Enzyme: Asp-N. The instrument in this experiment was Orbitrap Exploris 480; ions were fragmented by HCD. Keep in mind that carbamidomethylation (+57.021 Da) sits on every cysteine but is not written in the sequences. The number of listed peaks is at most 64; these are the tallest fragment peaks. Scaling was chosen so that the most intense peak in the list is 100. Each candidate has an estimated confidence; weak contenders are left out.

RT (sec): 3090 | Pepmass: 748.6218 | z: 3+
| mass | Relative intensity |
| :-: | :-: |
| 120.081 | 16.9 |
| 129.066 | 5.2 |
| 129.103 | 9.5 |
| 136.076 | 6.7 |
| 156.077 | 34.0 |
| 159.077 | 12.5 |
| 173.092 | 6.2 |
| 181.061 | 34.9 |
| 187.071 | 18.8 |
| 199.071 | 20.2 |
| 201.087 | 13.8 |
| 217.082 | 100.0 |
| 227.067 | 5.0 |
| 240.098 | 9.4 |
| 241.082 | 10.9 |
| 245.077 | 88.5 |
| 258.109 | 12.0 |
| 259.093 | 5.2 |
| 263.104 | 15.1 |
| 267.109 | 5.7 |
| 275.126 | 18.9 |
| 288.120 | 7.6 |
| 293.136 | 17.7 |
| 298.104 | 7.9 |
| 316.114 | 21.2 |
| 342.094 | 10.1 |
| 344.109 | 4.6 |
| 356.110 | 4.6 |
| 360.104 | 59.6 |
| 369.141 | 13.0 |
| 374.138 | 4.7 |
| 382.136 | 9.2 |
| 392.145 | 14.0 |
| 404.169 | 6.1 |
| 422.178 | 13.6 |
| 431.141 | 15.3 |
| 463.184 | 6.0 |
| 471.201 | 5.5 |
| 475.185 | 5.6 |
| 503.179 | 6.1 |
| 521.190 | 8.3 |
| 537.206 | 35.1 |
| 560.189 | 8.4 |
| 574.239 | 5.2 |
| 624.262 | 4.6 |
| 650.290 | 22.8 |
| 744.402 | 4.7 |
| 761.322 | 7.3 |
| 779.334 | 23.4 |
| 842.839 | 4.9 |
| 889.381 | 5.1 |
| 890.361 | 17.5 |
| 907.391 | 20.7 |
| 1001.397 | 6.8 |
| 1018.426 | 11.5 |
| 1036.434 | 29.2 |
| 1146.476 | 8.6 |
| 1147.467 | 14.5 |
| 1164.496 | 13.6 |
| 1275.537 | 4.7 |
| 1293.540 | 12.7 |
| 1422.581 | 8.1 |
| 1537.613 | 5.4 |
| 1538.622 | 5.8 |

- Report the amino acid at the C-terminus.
  It is histidine (H).

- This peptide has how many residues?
  18 amino acid residues.

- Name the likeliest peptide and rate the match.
  DEDAEFDEEQEQEIDEHH (almost certain)

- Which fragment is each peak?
  156.077  y1 +H
293.136  y2 +H
422.178  y3 +E
537.206  y4 +D
650.290  y5 +I
779.334  y6 +E
907.391  y7 +Q
1036.434  y8 +E
1164.496  y9 +Q
1293.540  y10 +E
1422.581  y11 +E
1537.613  y12 +D
842.839  y13++ +F
245.077  b2 +DE
360.104  b3 +D
431.141  b4 +A
560.189  b5 +E
275.126  y2-H2O
404.169  y3-H2O
761.322  y6-H2O
889.381  y7-H2O
890.361  y7-NH3
1018.426  y8-H2O
1146.476  y9-H2O
1147.467  y9-NH3
574.239  y9-NH3++
1275.537  y10-H2O
227.067  b2-H2O
342.094  b3-H2O
217.082  a2
159.077  DA-CO internal
173.092  AE-CO internal
187.071  DA internal
201.087  AE internal
240.098  EQ-H2O internal
241.082  EE-H2O internal
258.109  EQ internal
259.093  EE internal
263.104  FD internal
267.109  EH internal
298.104  EDA-H2O internal
316.114  EDA internal
374.138  EFD-H2O internal
382.136  DEH internal
392.145  EFD internal
463.184  DAEF internal
521.190  EFDE internal
120.081  imm. F
1538.622  y12 isotope

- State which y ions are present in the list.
  y1, y2, y3, y4, y5, y6, y7, y8, y9, y10, y11, y12 and y13.

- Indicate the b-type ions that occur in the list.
  b2, b3, b4 and b5.

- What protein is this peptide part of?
  Tubulin beta chain (LOC113494443, A0A7E5VK44), residues 431 to 448.